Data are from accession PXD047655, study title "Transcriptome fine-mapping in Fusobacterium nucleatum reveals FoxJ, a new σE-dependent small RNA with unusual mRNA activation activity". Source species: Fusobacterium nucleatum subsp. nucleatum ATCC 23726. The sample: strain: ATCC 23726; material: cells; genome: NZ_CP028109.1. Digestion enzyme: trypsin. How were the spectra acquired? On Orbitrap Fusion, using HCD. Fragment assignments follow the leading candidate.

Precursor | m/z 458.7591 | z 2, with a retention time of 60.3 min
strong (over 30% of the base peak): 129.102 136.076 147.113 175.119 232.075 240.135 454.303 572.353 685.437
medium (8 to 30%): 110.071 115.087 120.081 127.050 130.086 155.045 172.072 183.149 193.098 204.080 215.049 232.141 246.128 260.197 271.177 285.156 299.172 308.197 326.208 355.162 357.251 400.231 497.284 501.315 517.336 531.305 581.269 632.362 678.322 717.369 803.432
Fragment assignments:
- 175.119: y1 +R
- 501.315: y4 +NVI
- 572.353: y5 +A
- 685.437: y6 +I
- 232.075: b2 +AC[Carbamidomethyl]
- 271.177: y2-NH3
- 204.080: a2
- 285.156: int ANV
- 299.172: int IAN
Best candidate: AC[Carbamidomethyl]IANVIR
Probability correct: 0.90
Next best: none
Elemental formula: C38H69N13O11S; Backbone bonds with an ion: 4 of 7; Taxon: Fusobacterium nucleatum; Observed mass: 915.504 Da